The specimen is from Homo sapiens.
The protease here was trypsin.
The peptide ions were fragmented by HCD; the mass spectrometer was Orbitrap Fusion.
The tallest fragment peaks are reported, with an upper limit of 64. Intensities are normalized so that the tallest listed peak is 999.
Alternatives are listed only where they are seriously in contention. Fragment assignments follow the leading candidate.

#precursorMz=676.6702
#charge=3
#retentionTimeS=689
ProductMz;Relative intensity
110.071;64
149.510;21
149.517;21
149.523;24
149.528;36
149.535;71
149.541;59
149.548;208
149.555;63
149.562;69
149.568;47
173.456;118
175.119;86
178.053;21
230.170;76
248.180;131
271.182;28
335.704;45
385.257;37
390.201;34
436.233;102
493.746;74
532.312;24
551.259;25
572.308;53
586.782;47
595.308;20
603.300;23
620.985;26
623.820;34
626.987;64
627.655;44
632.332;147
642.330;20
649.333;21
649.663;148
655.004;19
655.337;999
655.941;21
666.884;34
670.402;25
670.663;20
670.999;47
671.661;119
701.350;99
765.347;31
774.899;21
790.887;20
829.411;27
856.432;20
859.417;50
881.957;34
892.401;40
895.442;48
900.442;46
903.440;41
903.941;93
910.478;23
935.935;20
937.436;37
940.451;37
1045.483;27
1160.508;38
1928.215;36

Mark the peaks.
110.071	imm H
175.119	y1
230.170	cleaved tag
271.182	y4 2+
335.704	y5 2+
385.257	y3
390.201	b1
551.259	b7 2+
623.820	y10-NH3 2+
632.332	y10 2+
655.337	prec-CH4SO 3+
670.402	y5
670.663	prec-H2O 3+
670.999	prec-NH3 3+
701.350	b4-CH4SO
765.347	b4
829.411	b5-CH4SO
900.442	b6-CH4SO
910.478	y7-NH3

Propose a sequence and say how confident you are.
(tmt)-C(cam)M(ox)IDQAHQEERPIR (prob. 99%)

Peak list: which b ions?
b1, b4 and b7.

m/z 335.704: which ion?
Ion: y5 2+. m/z: 335.704. Corresponds to the last 5 residues (ERPIR), charge 2+.